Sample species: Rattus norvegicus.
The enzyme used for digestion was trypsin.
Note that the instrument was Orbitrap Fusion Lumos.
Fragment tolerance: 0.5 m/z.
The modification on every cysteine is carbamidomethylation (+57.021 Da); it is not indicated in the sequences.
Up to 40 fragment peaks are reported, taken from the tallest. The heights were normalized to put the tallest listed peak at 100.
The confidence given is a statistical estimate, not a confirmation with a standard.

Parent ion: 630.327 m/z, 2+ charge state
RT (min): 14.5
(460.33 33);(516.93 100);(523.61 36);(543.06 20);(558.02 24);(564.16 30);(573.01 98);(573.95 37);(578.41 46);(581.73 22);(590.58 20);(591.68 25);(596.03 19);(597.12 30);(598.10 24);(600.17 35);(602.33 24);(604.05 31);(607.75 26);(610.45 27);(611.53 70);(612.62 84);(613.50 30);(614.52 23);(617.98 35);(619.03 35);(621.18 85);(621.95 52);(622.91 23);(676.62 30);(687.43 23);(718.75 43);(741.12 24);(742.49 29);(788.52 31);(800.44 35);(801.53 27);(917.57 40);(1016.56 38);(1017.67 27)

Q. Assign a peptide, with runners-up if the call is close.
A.
  DKVETGGLPESK (0.99)

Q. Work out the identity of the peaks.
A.
460.33 y4
621.18 precursor-H2O++
687.43 y7 or b7
788.52 y8
800.44 b8
917.57 y9
1016.56 y10
1017.67 y10 isotope

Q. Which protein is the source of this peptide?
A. La-related protein 7 (Larp7, Q5XI01), residues 276 to 287.

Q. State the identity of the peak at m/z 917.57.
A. m/z 917.57 represents y9, namely the last 9 residues (ETGGLPESK), charge 1+.

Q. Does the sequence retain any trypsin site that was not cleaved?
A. 1; cleavage was missed after K2.